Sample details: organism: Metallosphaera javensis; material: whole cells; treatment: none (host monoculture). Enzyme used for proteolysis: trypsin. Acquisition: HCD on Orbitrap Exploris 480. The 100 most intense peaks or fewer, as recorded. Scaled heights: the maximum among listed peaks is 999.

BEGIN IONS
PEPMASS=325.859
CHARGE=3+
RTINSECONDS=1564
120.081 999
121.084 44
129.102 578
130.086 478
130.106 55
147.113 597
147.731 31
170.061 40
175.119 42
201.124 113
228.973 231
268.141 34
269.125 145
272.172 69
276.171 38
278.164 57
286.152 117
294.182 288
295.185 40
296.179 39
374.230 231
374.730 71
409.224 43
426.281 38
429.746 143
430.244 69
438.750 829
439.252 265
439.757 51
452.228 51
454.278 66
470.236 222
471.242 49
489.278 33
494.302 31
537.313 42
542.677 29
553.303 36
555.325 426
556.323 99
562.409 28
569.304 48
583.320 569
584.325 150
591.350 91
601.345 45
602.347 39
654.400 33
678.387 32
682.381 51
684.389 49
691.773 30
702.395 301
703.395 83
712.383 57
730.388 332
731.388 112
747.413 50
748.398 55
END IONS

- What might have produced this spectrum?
  VERPSIFK, 0.99

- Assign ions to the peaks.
  y(1)+ at 147.113, y(2)+ at 294.182, y(4)+ at 494.302, y(5)+ at 591.350, y(5)++ at 296.179, y(6)++ at 374.230, y(7)++ at 438.750, b(5)+ at 569.304, y(1)-H2O+ at 129.102, y(1)-NH3+ at 130.086, y(2)-H2O+ at 276.171, y(7)-H2O++ at 429.746, a(2)+ at 201.124, int ER-H2O at 268.141, int ER at 286.152, int RPSI at 454.278, int ERPS at 470.236, immonium F at 120.081, immonium F iso1 at 121.084, y(1)-H2O+ iso1 at 130.106, y(2)+ iso1 at 295.185, y(6)++ iso1 at 374.730, y(7)-H2O++ iso1 at 430.244, y(7)++ iso1 at 439.252, y(7)++ iso2 at 439.757, int ERPS iso1 at 471.242

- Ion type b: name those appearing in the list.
  b5.